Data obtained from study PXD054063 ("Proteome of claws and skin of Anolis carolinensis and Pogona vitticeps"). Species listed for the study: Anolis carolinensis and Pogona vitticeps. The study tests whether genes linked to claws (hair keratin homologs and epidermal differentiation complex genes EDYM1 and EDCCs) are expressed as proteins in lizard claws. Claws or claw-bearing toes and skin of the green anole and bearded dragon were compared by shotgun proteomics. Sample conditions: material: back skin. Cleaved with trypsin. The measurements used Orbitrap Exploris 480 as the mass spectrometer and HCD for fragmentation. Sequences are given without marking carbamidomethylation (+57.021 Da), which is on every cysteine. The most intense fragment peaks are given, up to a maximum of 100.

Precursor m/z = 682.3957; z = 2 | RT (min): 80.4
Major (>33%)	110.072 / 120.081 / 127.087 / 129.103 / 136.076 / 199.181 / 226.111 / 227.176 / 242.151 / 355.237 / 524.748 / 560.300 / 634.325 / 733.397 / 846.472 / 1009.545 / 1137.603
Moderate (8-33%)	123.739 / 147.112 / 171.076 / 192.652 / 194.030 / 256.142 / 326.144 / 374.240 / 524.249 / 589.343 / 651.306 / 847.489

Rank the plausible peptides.
  ILQYIVEMQVK | 90%

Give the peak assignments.
129.10 y1-H2O, 1009.55 y8, 733.40 y6, 199.18 a2, 136.08 Imm-Y, 227.18 b2, 634.33 y5, 560.30 y9-H2O++, 846.47 y7, 1137.60 y9, 242.15 internal LQ, 355.24 b3, 147.11 y1, 374.24 y3

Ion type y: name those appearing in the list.
y1, y3, y5, y6, y7, y8 and y9.

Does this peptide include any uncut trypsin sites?
No site was missed.